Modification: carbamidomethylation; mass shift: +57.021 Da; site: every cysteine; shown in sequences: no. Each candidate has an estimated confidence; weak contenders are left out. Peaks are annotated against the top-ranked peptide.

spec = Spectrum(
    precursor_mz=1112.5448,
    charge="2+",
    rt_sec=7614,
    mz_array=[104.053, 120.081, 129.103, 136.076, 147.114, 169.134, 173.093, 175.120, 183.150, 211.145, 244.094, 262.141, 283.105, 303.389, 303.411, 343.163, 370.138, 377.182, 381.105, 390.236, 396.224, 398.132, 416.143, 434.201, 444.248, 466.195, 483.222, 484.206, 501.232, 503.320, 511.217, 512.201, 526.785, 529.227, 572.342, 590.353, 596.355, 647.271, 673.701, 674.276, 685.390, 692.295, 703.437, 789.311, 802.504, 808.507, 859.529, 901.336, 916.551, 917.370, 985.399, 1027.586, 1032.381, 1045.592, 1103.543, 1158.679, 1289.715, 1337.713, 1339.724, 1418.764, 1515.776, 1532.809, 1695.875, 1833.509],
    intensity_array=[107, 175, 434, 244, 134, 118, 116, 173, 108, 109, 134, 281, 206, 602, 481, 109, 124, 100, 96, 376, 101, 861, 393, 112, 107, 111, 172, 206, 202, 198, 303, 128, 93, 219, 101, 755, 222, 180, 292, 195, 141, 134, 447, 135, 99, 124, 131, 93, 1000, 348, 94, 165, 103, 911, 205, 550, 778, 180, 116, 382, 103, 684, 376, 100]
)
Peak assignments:
m/z 147.11: y1 +K
m/z 262.14: y2 +D
m/z 390.24: y3 +K
m/z 503.32: y4 +L
m/z 590.35: y5 +S
m/z 703.44: y6 +I
m/z 802.50: y7 +V
m/z 859.53: y8 +G
m/z 916.55: y9 +G
m/z 1045.59: y10 +E
m/z 1158.68: y11 +I
m/z 1289.72: y12 +M
m/z 1418.76: y13 +E
m/z 1532.81: y14 +N
m/z 1695.88: y15 +Y
m/z 416.14: b4
m/z 529.23: b5 +L
m/z 692.30: b6 +Y
m/z 129.10: y1-H2O
m/z 572.34: y5-H2O
m/z 1027.59: y10-H2O
m/z 1515.78: y14-NH3
m/z 283.11: b3-H2O
m/z 398.13: b4-H2O
m/z 511.22: b5-H2O
m/z 512.20: b5-NH3
m/z 674.28: b6-H2O
m/z 789.31: b7-NH3
m/z 917.37: b8-H2O
m/z 501.23: a5
m/z 1103.54: precursor-H2O++
m/z 244.09: NE internal
m/z 343.16: NDL internal
m/z 444.25: SLKD internal
m/z 104.05: immonium M
m/z 136.08: immonium Y
Shortlist: {"EGNDLYNEMIEGGVISLKDK": "99%"}
Mods: none
Elemental formula: C95H154N24O35S
Mass error: +1.0 ppm
Share of listed intensity explained: 72%
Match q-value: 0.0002

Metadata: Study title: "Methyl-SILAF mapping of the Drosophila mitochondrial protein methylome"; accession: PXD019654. Sample organism: Drosophila melanogaster. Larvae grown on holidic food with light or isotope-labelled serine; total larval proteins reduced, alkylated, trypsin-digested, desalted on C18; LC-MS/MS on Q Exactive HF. Proteins were digested with trypsin. Frag. method: HCD.